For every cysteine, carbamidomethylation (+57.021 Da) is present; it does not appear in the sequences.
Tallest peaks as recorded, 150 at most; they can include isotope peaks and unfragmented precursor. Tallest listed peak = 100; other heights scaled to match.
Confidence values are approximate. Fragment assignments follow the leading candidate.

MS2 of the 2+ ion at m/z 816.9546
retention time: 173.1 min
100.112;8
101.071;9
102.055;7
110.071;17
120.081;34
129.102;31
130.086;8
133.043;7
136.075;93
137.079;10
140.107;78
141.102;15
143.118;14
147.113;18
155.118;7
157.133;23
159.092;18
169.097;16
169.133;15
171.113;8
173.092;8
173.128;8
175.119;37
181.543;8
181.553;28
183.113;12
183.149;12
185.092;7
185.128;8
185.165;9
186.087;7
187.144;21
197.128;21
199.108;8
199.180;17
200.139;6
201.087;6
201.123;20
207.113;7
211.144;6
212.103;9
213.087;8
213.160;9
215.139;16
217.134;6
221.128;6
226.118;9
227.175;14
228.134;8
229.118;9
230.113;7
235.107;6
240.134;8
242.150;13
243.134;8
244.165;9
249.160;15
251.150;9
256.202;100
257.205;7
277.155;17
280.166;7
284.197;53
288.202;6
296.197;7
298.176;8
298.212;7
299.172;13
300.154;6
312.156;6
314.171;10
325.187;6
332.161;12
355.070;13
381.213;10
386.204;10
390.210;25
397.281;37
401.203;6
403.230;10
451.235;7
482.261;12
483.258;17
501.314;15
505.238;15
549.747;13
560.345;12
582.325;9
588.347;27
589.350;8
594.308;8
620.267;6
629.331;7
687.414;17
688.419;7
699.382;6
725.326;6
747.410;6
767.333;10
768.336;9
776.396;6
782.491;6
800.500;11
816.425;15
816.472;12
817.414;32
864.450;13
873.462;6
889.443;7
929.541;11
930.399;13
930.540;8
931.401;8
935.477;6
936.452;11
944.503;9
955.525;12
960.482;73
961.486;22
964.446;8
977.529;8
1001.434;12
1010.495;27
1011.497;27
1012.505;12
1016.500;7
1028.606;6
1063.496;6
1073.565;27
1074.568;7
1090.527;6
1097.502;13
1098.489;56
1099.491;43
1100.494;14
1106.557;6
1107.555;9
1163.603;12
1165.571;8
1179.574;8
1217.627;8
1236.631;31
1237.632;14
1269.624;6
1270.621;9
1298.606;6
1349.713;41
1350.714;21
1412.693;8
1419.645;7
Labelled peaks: a_2 256.202; immonium Y 136.075; y_8 960.482; b_2 284.197; y_11 1349.713; b_3 397.281; immonium F 120.081; y_10 1236.631; y_1-H2O 129.102; y_9 1073.565; a_1 157.133; y_8 iso1 961.486; y_11 iso1 1350.714; y_2-NH3 201.123; y_1 147.113; y_10 iso1 1237.632; b_4 560.345; int. PSF 332.161; y_4 482.261; immonium Y iso1 137.079; y_3 381.213; y_1-NH3 130.086; int. LPS 298.176; y_9 iso1 1074.568; y_5 629.331; a_2 iso1 257.205; int. LPS-H2O 280.166; y_6 776.396; b_11-H2O(2+) 699.382; y_2-H2O 200.139
Peptide: K(prop)VLYLPSFFTYAK (90%)
Modified residues: propionylation on K1 | Molecular formula: C83H121N15O19 | Theoretical neutral mass: 1631.8963 Da | Explained intensity: 34% | From protein: Mitochondrial carrier homolog 1 (MTCH1, Q9NZJ7) | Taxon: Homo sapiens | Precursor neutral mass: 1631.895 Da | Order not shown by the fragments: K1-V2, P6-S7, Y11-A12

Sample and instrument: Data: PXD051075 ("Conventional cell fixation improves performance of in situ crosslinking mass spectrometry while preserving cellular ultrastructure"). Species listed for the study: Escherichia coli and Homo sapiens. Conditions of this sample: strain: A549; material: cells; treatment: no fixation; dose: 1 mM labeling reagent; time: 30 min labeling; medium: Ham's F-12K with 10% FBS. Proteins were subjected to digestion with trypsin. Instrument = Orbitrap Eclipse; fragmentation = HCD.